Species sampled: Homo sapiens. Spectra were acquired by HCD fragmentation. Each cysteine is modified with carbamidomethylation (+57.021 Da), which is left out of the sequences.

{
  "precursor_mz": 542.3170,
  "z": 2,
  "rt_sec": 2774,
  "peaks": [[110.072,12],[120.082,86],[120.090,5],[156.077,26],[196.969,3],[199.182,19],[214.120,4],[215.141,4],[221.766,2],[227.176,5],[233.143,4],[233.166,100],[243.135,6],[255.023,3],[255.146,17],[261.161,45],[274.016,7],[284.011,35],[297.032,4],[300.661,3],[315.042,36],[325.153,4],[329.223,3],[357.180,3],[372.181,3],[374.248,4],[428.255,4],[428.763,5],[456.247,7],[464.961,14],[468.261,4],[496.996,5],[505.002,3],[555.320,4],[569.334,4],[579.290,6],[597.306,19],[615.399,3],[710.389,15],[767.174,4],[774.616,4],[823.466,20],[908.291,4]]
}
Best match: FLLLENVVH
Match confidence: confident, 99%
Mods: none
Calculated monoisotopic mass: 1082.6124 Da
Precursor error: +6.5 ppm
Matched intensity: 71%
Measured neutral mass: 1082.619 Da
Peaks accounted for:
110.07 imm. H
120.08 imm. F
156.08 y1
199.18 LL-CO internal
214.12 NV internal
215.14 LE-CO internal
227.18 LL internal
233.17 a2
243.14 LE internal
255.15 y2
261.16 b2
357.18 LEN internal
374.25 b3
456.25 LENV internal
468.26 y4
579.29 y5-H2O
597.31 y5
710.39 y6
823.47 y7